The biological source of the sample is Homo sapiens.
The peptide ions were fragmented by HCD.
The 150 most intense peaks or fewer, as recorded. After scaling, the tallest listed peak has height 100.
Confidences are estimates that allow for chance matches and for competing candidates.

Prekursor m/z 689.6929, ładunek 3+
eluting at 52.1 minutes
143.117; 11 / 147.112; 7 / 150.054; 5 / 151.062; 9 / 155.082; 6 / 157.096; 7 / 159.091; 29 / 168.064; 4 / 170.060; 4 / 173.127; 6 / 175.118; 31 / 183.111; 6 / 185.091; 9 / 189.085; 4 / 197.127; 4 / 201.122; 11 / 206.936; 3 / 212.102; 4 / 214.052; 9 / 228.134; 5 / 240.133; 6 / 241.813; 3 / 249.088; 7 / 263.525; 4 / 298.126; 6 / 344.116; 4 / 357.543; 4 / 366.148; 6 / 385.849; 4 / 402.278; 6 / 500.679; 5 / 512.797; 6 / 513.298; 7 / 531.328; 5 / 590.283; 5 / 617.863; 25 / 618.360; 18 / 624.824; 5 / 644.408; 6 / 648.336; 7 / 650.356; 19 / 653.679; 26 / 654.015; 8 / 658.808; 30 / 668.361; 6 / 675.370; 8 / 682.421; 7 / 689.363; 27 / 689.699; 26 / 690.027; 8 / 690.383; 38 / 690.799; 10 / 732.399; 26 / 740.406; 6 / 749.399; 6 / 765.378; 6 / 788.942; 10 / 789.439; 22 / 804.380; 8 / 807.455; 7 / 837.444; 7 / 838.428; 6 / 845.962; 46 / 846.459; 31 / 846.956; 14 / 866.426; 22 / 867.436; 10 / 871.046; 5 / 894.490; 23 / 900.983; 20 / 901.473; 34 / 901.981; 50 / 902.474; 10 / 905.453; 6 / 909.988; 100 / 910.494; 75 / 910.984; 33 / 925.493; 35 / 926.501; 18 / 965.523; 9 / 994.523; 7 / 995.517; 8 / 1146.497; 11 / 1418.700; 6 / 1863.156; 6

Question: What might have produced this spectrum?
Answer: TM(ox)QNLNDRLASYLEKVR [99%]

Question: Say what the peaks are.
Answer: 175.12: y1; 402.28: y3; 531.33: y4; 644.41: y5; 807.46: y6; 894.49: y7; 965.52: y8; 617.86: y10++; 675.37: y11++; 732.40: y12++; 788.94: y13++; 845.96: y14++; 909.99: y15++; 249.09: b2; 837.44: y14-NH3++; 900.98: y15-H2O++; 901.47: y15-NH3++; 185.09: b2-CH4SO; 228.13: int(NL); 618.36: y10++ 13C; 846.46: y14++ 13C; 846.96: y14++ 13C2; 901.98: y15-NH3++ 13C; 910.49: y15++ 13C

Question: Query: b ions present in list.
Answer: b2.

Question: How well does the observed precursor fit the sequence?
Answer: theoretical_mz=689.6932; error=-0.5 ppm.

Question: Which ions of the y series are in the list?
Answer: y1, y3, y4, y5, y6, y7, y8, y10, y11, y12, y13, y14 and y15.